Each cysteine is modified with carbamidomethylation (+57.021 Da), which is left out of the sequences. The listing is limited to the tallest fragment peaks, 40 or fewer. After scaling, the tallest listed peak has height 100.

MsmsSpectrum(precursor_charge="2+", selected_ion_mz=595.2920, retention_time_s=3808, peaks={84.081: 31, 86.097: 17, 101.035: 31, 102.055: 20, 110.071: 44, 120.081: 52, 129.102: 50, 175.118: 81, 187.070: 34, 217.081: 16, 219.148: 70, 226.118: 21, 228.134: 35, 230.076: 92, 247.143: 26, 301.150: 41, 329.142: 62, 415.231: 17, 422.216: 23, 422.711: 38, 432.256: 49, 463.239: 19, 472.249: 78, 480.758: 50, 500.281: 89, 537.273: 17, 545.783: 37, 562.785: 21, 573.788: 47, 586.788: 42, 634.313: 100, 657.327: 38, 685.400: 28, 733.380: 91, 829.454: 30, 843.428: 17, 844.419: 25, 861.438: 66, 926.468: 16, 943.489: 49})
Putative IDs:
1) [+43.0058]-GEVQVSDKER | almost certain, 99%
PTMs: carbamylation on the N-terminus; Elemental formula: C47H80N16O20; Error: -3.4 ppm; Intensity explained: 58%; Protein match: Ribosome maturation protein SBDS (SBDS, Q9Y3A5); Location: 91-100; Taxon: Homo sapiens
Ion assignments:
| m/z | ion |
|---|---|
| 84.081 | immonium K-NH3 |
| 101.035 | b1 |
| 102.055 | immonium E |
| 175.118 | y1 |
| 228.134 | internal VQ |
| 230.076 | b2 |
| 301.150 | a3 |
| 329.142 | b3 |
| 415.231 | y3-NH3 |
| 422.216 | y7-H2O²⁺ |
| 422.711 | y7-NH3²⁺ |
| 432.256 | y3 |
| 472.249 | y8-NH3²⁺ |
| 480.758 | y8²⁺ |
| 634.313 | y5 |
| 733.380 | y6 |
| 843.428 | y7-H2O |
| 844.419 | y7-NH3 |
| 861.438 | y7 |
| 943.489 | y8-NH3 |

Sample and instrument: Taxon: Homo sapiens. Recorded for this sample: material: glioblastoma cell line cells. Peptides were fragmented with HCD.